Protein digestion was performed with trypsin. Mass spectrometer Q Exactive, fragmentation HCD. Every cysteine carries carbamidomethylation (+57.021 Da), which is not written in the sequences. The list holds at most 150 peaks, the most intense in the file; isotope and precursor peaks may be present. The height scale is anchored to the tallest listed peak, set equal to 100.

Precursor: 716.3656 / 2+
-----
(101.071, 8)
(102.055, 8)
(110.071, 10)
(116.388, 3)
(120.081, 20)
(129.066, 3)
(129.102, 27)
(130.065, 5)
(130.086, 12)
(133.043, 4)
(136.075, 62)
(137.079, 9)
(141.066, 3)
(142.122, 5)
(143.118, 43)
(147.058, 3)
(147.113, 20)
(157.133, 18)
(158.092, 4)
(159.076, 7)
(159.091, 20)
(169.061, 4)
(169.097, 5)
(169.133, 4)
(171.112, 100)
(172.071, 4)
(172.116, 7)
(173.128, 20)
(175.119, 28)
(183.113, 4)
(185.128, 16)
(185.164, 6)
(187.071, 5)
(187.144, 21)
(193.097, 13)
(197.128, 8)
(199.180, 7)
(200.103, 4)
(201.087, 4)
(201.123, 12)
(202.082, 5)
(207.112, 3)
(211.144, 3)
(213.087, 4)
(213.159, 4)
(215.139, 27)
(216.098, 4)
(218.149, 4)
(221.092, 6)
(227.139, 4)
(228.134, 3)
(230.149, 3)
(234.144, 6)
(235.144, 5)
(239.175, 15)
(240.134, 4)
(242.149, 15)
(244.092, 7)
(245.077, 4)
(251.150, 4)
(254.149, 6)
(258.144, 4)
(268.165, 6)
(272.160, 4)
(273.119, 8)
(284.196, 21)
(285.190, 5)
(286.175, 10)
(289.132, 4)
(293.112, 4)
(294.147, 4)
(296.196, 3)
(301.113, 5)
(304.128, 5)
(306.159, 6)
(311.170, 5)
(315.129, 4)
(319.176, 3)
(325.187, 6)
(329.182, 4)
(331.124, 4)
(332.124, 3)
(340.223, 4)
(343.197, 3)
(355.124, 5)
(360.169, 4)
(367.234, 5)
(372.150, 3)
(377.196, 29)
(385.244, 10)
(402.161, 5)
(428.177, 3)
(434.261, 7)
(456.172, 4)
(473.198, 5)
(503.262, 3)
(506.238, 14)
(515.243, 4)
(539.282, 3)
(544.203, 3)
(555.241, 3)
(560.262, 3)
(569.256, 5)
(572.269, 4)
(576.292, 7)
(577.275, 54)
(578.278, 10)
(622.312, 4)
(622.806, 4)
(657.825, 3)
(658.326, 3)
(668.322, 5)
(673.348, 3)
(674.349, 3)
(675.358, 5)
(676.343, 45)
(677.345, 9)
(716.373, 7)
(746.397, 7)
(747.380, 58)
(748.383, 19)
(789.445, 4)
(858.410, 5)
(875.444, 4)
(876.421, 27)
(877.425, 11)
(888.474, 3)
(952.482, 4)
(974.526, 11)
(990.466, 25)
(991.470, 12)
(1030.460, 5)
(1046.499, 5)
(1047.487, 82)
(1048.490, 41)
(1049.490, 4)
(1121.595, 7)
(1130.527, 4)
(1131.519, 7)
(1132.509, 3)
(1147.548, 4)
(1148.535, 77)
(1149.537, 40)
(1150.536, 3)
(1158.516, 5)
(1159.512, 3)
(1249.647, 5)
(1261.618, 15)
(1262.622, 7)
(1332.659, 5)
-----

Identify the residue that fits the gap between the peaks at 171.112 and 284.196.
Observed difference: 113.084. Matching residue: leucine or isoleucine (L/I). Residue mass: 113.084.

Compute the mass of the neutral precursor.
Applying (m/z − 1.00728) × 2 yields 1430.717 Da.

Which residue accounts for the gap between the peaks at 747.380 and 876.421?
The separation is 129.041, consistent with glutamate (E) at residue mass 129.043.

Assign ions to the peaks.
102.055,E immonium
141.066,int(TG-H2O)
143.118,a2
157.133,int(AL-CO)
158.092,y1-NH3
159.076,int(TG)
171.112,b2
172.071,int(GN)
172.116,b2 isotope
175.119,y1
185.128,int(AL)
187.144,int(LT-CO)
197.128,int(LT-H2O)
201.087,int(EA)
215.139,int(LT)
216.098,int(NE-CO)
242.149,int(AVA)
244.092,int(NE)
254.149,int(LTG-H2O)
268.165,int(ALT-H2O)
272.160,int(LTG)
273.119,int(TGN)
284.196,b3
286.175,int(ALT)
289.132,y2-NH3
301.113,int(GNE)
306.159,y2
315.129,int(NEA)
332.124,int(Q[Deamidated]AM)
343.197,int(ALTG)
360.169,y3-NH3
367.234,b4-H2O
372.150,int(GNEA)
377.196,y3
385.244,b4
402.161,int(TGNE)
506.238,y4
515.243,y10-H2O^2+
539.282,b6-NH3
577.275,y5
578.278,y5 isotope
622.312,y12-H2O^2+
657.825,y13-H2O^2+
658.326,y13-H2O^2+ isotope
668.322,b7-NH3
676.343,y6
677.345,y6 isotope
747.380,y7
748.383,y7 isotope
858.410,y8-H2O
876.421,y8
877.425,y8 isotope
990.466,y9
991.470,y9 isotope
1030.460,y10-NH3
1047.487,y10
1048.490,y10 isotope
1049.490,y10 2nd isotope
1130.527,y11-H2O
1148.535,y11
1149.537,y11 isotope
1150.536,y11 2nd isotope
1261.618,y12
1262.622,y12 isotope
1332.659,y13

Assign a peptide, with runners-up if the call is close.
  VALTGNEAVAQ[Deamidated]AMR [0.99]